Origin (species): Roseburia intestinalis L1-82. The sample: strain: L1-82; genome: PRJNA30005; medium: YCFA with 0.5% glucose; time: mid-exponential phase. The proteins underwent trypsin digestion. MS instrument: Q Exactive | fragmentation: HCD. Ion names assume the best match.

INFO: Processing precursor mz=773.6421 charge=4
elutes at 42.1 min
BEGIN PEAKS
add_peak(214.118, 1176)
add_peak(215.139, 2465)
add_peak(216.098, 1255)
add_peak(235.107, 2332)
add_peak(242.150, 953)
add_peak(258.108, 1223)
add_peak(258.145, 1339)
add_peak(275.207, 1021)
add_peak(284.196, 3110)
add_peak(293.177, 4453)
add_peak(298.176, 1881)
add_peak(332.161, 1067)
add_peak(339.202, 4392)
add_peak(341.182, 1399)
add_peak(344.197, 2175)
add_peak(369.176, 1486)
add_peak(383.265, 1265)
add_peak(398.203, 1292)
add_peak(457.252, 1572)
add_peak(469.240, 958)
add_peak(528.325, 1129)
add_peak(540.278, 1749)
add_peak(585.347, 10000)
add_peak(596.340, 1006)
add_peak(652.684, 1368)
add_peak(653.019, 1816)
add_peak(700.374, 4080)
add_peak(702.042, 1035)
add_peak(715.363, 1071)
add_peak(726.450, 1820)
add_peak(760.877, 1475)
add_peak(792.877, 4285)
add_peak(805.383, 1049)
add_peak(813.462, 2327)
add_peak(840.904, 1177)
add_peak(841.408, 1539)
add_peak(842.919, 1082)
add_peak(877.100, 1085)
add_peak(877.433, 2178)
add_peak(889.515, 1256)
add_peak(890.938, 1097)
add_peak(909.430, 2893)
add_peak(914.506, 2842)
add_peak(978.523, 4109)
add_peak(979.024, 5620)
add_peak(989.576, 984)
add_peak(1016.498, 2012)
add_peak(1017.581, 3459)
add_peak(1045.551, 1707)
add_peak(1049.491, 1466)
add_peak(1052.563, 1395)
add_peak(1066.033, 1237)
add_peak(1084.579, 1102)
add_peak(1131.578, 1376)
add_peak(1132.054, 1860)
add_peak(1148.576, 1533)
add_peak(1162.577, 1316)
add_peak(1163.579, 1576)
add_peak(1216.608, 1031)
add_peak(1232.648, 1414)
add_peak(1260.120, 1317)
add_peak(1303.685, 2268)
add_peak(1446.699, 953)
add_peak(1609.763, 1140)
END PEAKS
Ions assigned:
528.325  y4
585.347  y5 +G
293.177  y5++
700.374  y6 +D
813.462  y7 +L
914.506  y8 +T
1045.551  y9 +M
1446.699  y13
1609.763  y14 +Y
805.383  y14++
840.904  y15++ +A
909.430  y16++ +H
1016.498  y18++ +TI
1066.033  y19++ +V
1216.608  y22++ +GIM
1260.120  y23++ +S
235.107  b2 +YA
332.161  b3 +P
258.145  internal-SGI
339.202  internal-PIQ
596.340  internal-PIQSGI
841.408  y15++ iso1
Top hit: YAPIQSGIMVTIHAYTGDQMTLDGPQRK, 99%
Chemical formula: C135H215N37O42S2; Monoisotopic mass: 3090.5267 Da; Precursor error: +4.1 ppm; Explained intensity: 41%; Cleavages seen: 16 of 27; Protein match: Glyceraldehyde-3-phosphate dehydrogenase (gap, C7GDN3); Location: 168-195; Observed mass: 3090.539 Da; Order not fixed by the main ion series: Y1-A2, I4-Q5, G7-M9, T11-I12, T16-Q19, P25-K28
Likely also present: ALVVLNDMDTNVIK (2+, m/z 772.92): b3 284.196, b4 383.265, y9 1049.491, y10 1162.577